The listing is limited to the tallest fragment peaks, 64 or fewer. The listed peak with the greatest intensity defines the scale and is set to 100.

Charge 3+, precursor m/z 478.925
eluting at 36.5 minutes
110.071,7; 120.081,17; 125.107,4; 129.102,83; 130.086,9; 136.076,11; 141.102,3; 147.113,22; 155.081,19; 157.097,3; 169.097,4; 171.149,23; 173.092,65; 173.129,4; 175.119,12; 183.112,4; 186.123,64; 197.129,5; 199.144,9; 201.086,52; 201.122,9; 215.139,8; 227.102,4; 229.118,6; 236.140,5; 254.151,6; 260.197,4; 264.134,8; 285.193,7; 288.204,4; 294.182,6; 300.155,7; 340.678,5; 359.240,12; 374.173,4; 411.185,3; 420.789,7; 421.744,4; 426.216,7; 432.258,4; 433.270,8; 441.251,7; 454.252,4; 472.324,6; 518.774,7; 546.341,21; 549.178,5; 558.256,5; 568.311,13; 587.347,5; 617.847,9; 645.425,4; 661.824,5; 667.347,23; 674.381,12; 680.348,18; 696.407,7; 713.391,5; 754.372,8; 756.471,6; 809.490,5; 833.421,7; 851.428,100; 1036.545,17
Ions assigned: y1 (147.113), y2 (294.182), y3 (441.251), y5 (667.347), y6 (754.372), y7 (851.428), y7(2+) (426.216), y9 (1036.545), y9(2+) (518.774), y10(2+) (568.311), y11(2+) (617.847), b2 (201.086), b3 (300.155), y1-H2O (129.102), y1-NH3 (130.086), y7-H2O (833.421), a2 (173.092), int VG (157.097), int VV-CO (171.149), int GK (186.123), int VV (199.144), int EV-CO (201.122), int PE (227.102), int EV (229.118), int VGK (285.193), int PEF (374.173), int PSPE (411.185), int PSPEF (558.256), immonium F (120.081)
Top hit: AEVVGKPSPEFFK
Certainty: very strong, 99%
Other contenders: n/a
Intensity explained: 70%; Bonds covered: 9 of 12; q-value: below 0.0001

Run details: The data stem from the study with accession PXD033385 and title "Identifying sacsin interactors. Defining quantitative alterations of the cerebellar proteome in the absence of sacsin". The study covers Homo sapiens and Mus musculus. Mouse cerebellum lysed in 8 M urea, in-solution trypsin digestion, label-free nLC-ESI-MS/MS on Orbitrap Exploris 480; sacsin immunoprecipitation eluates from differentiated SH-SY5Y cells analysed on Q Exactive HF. Conditions of this sample: strain: C57BL/6; material: cerebellum; genotype: wild type; extract: whole tissue lysate (8 M urea); method: Orbitrap Exploris 480. Protein cleavage by trypsin. Fragmented using HCD.